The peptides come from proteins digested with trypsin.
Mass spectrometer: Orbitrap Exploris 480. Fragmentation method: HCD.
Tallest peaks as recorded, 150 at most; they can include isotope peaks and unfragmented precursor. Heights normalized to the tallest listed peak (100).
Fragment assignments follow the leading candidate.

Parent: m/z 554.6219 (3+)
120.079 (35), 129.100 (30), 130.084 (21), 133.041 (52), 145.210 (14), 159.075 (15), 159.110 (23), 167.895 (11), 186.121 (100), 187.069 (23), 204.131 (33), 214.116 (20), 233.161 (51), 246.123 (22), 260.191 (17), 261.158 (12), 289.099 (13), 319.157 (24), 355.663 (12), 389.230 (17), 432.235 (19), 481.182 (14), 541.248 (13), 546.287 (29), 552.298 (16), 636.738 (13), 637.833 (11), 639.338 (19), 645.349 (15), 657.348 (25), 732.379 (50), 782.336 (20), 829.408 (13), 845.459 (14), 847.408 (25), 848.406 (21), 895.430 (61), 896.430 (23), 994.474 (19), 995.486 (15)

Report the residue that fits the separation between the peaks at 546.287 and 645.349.
The spacing comes out at 99.062. That corresponds to valine (V), residue mass 99.068.

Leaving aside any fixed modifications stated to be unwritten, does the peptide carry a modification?
Yes. Modification(s): carbamidomethylation on C7.

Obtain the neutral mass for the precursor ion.
A neutral mass of 1660.844 Da follows from (m/z − 1.00728) × 3.

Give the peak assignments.
129.100 is y1-H2O, 130.084 is y1-NH3, 133.041 is immonium C(cam), 186.121 is y2-H2O, 204.131 is y2, 319.157 is y3, 546.287 is y5, 639.338 is b6-H2O, 645.349 is y6, 657.348 is b6, 732.379 is y7, 845.459 is y8

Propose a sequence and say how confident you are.
DKVQSVC(cam)LSVNIDGK (confident, 99%)

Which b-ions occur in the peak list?
b6.

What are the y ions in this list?
y2, y3, y5, y6, y7 and y8.

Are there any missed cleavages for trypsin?
Cleavage was missed after K2, for a total of 1.